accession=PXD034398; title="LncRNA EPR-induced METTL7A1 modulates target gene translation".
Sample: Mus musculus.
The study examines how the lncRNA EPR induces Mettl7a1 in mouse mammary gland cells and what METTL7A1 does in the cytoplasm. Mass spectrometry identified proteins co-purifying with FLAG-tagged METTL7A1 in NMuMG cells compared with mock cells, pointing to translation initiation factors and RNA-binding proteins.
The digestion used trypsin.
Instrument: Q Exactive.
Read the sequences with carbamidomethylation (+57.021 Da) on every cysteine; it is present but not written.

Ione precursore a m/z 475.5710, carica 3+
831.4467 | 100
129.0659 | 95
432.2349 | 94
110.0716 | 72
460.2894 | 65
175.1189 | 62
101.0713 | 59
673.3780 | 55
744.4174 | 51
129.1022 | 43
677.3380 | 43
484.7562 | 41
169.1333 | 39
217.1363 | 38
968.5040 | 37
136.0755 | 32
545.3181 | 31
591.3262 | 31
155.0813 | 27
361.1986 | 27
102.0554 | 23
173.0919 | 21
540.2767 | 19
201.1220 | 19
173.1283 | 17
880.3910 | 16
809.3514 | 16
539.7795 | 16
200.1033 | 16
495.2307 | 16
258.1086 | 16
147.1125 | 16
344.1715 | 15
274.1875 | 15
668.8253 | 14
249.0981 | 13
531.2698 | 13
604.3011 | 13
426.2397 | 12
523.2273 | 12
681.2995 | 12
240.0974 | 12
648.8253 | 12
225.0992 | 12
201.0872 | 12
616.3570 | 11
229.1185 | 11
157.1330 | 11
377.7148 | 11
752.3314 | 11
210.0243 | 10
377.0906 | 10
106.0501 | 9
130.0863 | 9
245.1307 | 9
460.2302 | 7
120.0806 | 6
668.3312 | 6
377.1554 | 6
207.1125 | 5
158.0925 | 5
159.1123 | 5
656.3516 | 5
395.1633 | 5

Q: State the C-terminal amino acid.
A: R, that is, arginine.

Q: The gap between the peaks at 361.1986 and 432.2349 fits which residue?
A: With a residue mass of 71.0371, alanine (A) matches the gap of 71.0363.

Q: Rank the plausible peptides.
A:
  AGAEQHSAGAIAWR: almost certain

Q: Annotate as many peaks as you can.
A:
m/z 101.07: a2
m/z 102.06: E immonium
m/z 110.07: H immonium
m/z 129.07: b2
m/z 158.09: y1-17
m/z 173.09: internal-AE-28
m/z 175.12: y1
m/z 200.10: b3
m/z 201.09: internal-AE
m/z 225.10: internal-HS
m/z 240.10: internal-EQ-18
m/z 258.11: internal-EQ
m/z 344.17: y2-17
m/z 361.20: y2
m/z 432.23: y3
m/z 484.76: y9^2
m/z 539.78: y10-18^2
m/z 540.28: y10-17^2
m/z 545.32: y4
m/z 604.30: y11-18^2
m/z 616.36: y5
m/z 648.83: y12^2
m/z 656.35: y6-17
m/z 668.33: y13-18^2
m/z 668.83: y13-17^2
m/z 673.38: y6
m/z 677.34: y13^2
m/z 681.30: b7
m/z 744.42: y7
m/z 752.33: b8
m/z 809.35: b9
m/z 831.45: y8
m/z 880.39: b10
m/z 968.50: y9